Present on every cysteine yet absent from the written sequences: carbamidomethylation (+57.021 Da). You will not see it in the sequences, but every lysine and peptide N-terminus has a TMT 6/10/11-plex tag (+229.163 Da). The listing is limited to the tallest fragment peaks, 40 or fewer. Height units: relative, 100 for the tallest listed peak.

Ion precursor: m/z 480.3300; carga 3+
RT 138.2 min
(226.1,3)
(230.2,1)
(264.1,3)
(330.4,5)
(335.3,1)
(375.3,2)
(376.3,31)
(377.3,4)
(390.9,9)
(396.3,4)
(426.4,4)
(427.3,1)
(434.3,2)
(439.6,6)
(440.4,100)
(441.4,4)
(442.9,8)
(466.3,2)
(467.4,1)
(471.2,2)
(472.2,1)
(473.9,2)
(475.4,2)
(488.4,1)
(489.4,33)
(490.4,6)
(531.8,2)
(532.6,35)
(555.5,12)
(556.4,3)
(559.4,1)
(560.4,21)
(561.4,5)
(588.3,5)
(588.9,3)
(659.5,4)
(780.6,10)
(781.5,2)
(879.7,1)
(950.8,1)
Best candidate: LLVPQVAIK - high
PTMs: only the fixed ones | Mass error: -0.5 ppm | Matched intensity: 84% | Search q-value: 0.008 | Source protein: Transmembrane protein 200A (TMEM200A, Q86VY9) | Position in protein: 443-451 | Neutral mass: 1437.968 Da
Identified fragments: 330.4 is y4^2+, 376.3 is y1, 377.3 is y1 M+1, 390.9 is b5^2+, 440.4 is b6^2+, 442.9 is y6^2+, 489.4 is y2, 490.4 is y2 M+1, 532.6 is b8^2+, 555.5 is b3, 556.4 is b3 M+1, 560.4 is y3, 561.4 is y3 M+1, 659.5 is y4, 780.6 is b5, 781.5 is b5 M+1

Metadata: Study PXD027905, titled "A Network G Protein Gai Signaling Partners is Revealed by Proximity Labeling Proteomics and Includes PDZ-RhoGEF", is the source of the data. Organism of origin: Homo sapiens. The peptides come from proteins digested with trypsin. For these measurements the instrument was Orbitrap Fusion and fragmentation was done by CID. Fragment tolerance: 0.5 m/z.